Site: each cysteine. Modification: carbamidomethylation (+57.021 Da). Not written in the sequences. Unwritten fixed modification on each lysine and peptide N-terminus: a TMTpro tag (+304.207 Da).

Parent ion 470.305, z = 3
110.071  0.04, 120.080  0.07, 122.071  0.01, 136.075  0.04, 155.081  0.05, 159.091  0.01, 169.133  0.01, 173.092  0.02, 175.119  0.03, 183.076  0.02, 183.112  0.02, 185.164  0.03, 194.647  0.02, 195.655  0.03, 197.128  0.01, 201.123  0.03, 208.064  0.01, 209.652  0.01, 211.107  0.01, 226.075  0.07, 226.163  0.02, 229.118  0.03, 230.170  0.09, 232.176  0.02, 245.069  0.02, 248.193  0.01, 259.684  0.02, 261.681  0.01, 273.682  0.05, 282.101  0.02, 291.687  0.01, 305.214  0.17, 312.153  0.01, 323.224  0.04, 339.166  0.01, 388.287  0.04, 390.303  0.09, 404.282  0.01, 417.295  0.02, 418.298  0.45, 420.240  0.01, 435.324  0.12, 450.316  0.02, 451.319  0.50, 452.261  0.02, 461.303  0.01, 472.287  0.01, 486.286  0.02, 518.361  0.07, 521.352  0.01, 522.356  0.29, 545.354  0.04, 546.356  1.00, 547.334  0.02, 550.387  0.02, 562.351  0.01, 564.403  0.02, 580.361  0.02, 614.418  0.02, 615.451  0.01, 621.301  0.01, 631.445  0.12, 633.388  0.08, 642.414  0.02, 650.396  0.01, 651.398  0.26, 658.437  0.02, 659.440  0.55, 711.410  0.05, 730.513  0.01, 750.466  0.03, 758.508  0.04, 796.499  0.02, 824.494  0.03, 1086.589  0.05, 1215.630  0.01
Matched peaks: 201.123: internal VE-CO, 211.107: internal VE-H2O, 226.163: y1²⁺, 229.118: internal VE, 261.681: y2²⁺, 305.214: tag ion, 390.303: a1, 418.298: b1, 451.319: y1, 518.361: a2, 522.356: y2, 546.356: b2, 631.445: a3, 633.388: y3-H2O, 642.414: b3-NH3, 651.398: y3, 659.440: b3, 730.513: a4, 750.466: y4, 758.508: b4
Peptide call: LQLVEAK
Estimated probability: 99%
Modifications: only the fixed ones; Calculated mass: 1407.8946 Da; Explained intensity: 72%; Backbone bonds with an ion: 6 of 6; Source protein: Isoform 3 of Rab GTPase-activating protein 1-like (Rabgap1l, A6H6A9-3); Taxon: Mus musculus

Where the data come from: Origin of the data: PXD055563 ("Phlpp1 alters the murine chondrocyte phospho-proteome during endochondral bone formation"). The sample material stems from Mus musculus. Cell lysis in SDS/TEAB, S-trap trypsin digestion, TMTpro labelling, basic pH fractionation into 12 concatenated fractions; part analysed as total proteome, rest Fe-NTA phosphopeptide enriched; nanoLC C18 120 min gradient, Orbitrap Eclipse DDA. The digesting enzyme was trypsin.